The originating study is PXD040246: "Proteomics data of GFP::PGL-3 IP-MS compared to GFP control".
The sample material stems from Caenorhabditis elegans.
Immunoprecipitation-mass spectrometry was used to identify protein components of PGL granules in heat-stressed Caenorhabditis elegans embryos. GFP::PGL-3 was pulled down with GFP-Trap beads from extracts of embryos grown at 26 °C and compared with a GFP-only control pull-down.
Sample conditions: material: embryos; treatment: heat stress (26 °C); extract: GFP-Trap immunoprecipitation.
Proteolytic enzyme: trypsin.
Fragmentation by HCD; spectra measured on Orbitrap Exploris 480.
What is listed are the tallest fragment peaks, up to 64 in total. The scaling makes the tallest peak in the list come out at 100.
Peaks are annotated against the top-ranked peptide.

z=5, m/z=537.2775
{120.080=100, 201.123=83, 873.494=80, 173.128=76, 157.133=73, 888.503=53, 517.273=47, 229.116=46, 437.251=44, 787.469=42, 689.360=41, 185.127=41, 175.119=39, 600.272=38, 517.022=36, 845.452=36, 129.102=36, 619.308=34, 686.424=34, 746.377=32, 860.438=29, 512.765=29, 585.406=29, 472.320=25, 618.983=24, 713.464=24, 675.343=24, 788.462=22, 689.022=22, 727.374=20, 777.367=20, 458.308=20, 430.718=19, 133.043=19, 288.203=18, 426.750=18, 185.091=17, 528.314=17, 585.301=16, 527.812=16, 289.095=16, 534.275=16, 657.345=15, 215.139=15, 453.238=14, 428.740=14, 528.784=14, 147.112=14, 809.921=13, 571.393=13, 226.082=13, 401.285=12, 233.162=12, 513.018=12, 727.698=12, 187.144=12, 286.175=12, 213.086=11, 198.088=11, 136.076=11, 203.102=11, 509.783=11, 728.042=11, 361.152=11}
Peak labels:
120.080,Imm-F
175.119,y1+
226.082,b2-NH3+
453.238,y7++
509.783,y8++
585.301,y14+++
600.272,b5-H2O+
618.983,y15+++
689.022,y17+++
689.360,y17+++ isotope
727.374,y18+++
777.367,y6+
Peptide call: QNFLDPLTHLQNNELKDVNHHR
ID confidence: 0.90
Modified residues: none; Theoretical neutral mass: 2681.3422 Da; Precursor mass error: +3.3 ppm; Explained intensity: 21%; Cleavages seen: 8 of 21; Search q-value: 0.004; Protein match: Endophilin-A homolog (unc-57, B1V8A0); Measured neutral mass: 2681.351 Da